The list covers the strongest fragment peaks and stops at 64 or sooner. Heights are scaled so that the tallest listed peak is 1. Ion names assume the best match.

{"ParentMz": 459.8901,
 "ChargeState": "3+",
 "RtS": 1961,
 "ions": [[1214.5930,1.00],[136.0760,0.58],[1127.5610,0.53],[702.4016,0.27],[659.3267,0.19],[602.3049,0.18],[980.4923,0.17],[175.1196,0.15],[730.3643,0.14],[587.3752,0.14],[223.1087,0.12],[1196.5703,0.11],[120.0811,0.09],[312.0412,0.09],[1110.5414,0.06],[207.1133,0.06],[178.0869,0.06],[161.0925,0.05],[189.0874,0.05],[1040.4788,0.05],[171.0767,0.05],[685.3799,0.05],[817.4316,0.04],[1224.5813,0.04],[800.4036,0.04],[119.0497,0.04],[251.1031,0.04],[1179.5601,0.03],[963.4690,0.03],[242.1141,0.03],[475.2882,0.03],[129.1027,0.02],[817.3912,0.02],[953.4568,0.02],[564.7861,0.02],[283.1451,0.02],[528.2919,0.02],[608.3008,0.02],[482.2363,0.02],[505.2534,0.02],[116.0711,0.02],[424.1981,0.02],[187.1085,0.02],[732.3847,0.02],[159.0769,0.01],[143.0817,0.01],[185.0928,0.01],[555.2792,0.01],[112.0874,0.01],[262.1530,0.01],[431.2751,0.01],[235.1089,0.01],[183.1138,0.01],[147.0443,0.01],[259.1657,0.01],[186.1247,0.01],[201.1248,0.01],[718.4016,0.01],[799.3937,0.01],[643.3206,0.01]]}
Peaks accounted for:
175.1196  y1+ +R
431.2751  y3+ +QK
587.3752  y4+ +R
702.4016  y5+ +D
817.4316  y6+ +D
980.4923  y7+ +Y
1127.5610  y8+ +F
1214.5930  y9+ +S
251.1031  b2+ +YS
685.3799  y5-NH3+
800.4036  y6-NH3+
963.4690  y7-NH3+
482.2363  y7-NH3++
1110.5414  y8-NH3+
555.2792  y8-H2O++
223.1087  a2+
207.1133  int(SF-CO)
235.1089  int(SF)
528.2919  int(DRQK)
112.0874  imm(R-NH3)
120.0811  imm(F)
136.0760  imm(Y)
Sequence: YSFYDDRQKR - 99%
PTMs: none
Backbone bonds with an ion: 8 of 9
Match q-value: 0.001
Source protein: General transcription factor 3C polypeptide 3 (GTF3C3, Q9Y5Q9)
Position in protein: 656-665

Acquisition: The sample derives from Homo sapiens. Recorded for this sample: extract: MHC class I immunoprecipitated peptides. Which protease was used? None; the peptides were measured undigested. The instrument in this experiment was orbitrap.